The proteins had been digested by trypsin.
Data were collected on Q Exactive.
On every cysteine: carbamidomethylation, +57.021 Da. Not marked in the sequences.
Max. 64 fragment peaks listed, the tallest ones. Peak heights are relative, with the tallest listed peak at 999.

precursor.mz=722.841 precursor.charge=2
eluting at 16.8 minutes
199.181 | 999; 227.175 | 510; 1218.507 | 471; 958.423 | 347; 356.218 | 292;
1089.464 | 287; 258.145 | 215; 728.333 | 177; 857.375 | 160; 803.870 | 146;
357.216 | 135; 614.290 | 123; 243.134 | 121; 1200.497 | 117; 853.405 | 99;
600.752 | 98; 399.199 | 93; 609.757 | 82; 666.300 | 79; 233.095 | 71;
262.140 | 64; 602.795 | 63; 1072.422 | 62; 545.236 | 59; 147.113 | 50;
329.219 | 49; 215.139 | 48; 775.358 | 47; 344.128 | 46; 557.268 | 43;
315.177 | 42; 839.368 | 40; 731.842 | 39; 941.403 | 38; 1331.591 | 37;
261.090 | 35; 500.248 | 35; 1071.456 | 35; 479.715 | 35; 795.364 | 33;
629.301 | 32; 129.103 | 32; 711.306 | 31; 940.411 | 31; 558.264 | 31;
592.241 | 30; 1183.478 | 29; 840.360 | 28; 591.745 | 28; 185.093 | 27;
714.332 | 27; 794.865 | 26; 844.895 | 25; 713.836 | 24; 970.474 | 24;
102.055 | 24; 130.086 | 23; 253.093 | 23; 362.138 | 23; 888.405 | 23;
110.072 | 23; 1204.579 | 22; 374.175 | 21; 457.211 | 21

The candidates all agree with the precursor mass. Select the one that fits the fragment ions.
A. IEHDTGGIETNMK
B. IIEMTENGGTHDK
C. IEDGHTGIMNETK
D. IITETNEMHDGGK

The answer is IIEMTENGGTHDK, option B. Matched b and y ions per candidate: 4 for A, 18 for B, 4 for C and 6 for D.

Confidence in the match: very strong
Fragment matches: a2 = 199.18; b2 = 227.18; y11 = 1218.51; y9 = 958.42; b3 = 356.22; y10 = 1089.46; y7 = 728.33; y8 = 857.38; b3 13C = 357.22; y6 = 614.29; internal IE = 243.13; y11-H2O = 1200.50; y11-H2O++ = 600.75; y3 = 399.20; y11++ = 609.76; y12++ = 666.30; internal MT = 233.10; y2 = 262.14; y10++ = 545.24; y1 = 147.11; internal IE-CO = 215.14; internal EMT-H2O = 344.13; y5 = 557.27; y8-H2O = 839.37; y9-NH3 = 941.40; y12 = 1331.59; internal EM = 261.09; y4 = 500.25; y10-H2O = 1071.46; y9++ = 479.72; y1-H2O = 129.10; y7-NH3 = 711.31; y9-H2O = 940.41; y5 13C = 558.26; y8-H2O 13C = 840.36; p-NH3++ = 714.33; p-H2O++ = 713.84; immonium E = 102.06; y1-NH3 = 130.09; internal HD = 253.09; internal EMT = 362.14; immonium H = 110.07; internal IEM = 374.18